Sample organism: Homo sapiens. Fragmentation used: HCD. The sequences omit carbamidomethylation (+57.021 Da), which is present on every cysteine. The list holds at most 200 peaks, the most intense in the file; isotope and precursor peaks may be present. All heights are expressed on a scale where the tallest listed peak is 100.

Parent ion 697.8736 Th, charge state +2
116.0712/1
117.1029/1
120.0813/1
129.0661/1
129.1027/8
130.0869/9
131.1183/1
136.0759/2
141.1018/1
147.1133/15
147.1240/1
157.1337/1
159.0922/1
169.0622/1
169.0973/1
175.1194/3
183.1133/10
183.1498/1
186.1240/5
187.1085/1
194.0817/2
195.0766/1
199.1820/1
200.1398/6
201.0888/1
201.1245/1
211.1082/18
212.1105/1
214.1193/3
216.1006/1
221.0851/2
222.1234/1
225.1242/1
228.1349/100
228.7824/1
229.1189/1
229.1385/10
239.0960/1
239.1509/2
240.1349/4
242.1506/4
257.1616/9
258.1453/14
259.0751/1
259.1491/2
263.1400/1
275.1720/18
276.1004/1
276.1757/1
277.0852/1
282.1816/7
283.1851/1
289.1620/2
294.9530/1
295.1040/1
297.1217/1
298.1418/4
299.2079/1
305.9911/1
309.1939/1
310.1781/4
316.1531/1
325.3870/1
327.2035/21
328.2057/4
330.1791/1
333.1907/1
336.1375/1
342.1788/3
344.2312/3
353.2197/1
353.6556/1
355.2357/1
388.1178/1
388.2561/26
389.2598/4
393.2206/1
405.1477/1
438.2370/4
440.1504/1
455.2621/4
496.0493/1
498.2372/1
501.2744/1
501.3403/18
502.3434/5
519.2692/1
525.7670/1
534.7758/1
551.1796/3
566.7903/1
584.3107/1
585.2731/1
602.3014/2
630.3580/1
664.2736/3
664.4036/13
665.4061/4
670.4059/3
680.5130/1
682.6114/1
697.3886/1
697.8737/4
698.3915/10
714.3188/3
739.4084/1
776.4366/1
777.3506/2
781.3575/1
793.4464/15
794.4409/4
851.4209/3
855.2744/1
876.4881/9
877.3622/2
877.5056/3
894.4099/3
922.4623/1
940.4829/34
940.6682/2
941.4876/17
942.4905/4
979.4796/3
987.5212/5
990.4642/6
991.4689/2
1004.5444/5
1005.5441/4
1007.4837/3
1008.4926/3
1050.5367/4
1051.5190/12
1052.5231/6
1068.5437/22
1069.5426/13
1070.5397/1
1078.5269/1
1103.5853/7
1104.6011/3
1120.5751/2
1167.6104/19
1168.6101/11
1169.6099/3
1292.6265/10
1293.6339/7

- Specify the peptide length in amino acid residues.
  It contains 11 residues.

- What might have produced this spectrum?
    LNVQM[Oxidation]EYLLQK (high)

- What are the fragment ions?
  129.1027 (y1-H2O) | 130.0869 (y1-NH3) | 136.0759 (Y immonium) | 147.1133 (y1) | 186.1240 (internal NV-CO) | 200.1398 (a2) | 211.1082 (b2-NH3) | 212.1105 (b2-NH3 M+1) | 214.1193 (internal NV) | 228.1349 (b2) | 229.1385 (b2 M+1) | 242.1506 (internal LQ) | 257.1616 (y2-H2O) | 258.1453 (y2-NH3) | 259.0751 (internal M[Oxidation]E-H2O) | 259.1491 (y2-NH3 M+1) | 275.1720 (y2) | 276.1004 (internal QM[Oxidation]) | 276.1757 (y2 M+1) | 277.0852 (internal M[Oxidation]E) | 299.2079 (a3) | 309.1939 (b3-H2O) | 310.1781 (b3-NH3) | 327.2035 (b3) | 328.2057 (b3 M+1) | 342.1788 (internal NVQ) | 355.2357 (internal LLQ) | 388.2561 (y3) | 389.2598 (y3 M+1) | 405.1477 (internal QM[Oxidation]E) | 438.2370 (b4-NH3) | 440.1504 (internal M[Oxidation]EY) | 455.2621 (b4) | 501.3403 (y4) | 502.3434 (y4 M+1) | 525.7670 (y8-H2O^2) | 534.7758 (y8^2) | 584.3107 (y9^2) | 585.2731 (b5-NH3) | 602.3014 (b5) | 664.4036 (y5) | 665.4061 (y5 M+1) | 697.8737 (prec^2) | 714.3188 (b6-NH3) | 793.4464 (y6) | 876.4881 (y7-CH4SO) | 894.4099 (b7) | 940.4829 (y7) | 941.4876 (y7 M+1) | 942.4905 (y7 M+2) | 990.4642 (b8-NH3) | 991.4689 (b8-NH3 M+1) | 1004.5444 (y8-CH4SO) | 1005.5441 (y8-CH4SO M+1) | 1007.4837 (b8) | 1008.4926 (b8 M+1) | 1050.5367 (y8-H2O) | 1051.5190 (y8-NH3) | 1052.5231 (y8-NH3 M+1) | 1068.5437 (y8) | 1069.5426 (y8 M+1) | 1070.5397 (y8 M+2) | 1120.5751 (b9) | 1167.6104 (y9) | 1168.6101 (y9 M+1) | 1169.6099 (y9 M+2)

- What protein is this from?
  Thyroid transcription factor 1-associated protein 26 (CCDC59, Q9P031), residues 226 to 236.

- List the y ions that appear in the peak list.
  y1, y2, y3, y4, y5, y6, y7, y8 and y9.

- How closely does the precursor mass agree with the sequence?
  Against the calculated m/z of 697.8710, the error is +3.7 ppm.

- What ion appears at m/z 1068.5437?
  m/z 1068.5437: y8, the last 8 residues (QMEYLLQK), charge 1+.